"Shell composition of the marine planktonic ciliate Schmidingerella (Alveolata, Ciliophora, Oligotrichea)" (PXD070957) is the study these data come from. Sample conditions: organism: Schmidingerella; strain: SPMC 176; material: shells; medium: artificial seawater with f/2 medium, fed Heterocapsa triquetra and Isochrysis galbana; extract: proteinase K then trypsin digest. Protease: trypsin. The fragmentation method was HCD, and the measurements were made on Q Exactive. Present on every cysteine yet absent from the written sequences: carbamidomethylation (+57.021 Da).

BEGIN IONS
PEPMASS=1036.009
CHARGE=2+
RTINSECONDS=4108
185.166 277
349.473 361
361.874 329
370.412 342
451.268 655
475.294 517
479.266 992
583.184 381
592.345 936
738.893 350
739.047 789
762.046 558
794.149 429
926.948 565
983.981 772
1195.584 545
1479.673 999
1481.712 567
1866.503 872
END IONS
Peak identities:
- 475.294: y4+
- 1479.673: y13+
- 479.266: b4+
- 592.345: b5+
- 1195.584: b10+
- 1481.712: b13+
- 926.948: b16++
- 185.166: a2+
- 451.268: a4+
Candidate peptides:
1. VIEHIMEDLDTNADKQLS - 90%
Matched intensity: 54%
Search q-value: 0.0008
Peptide ends: one end was not made by the enzyme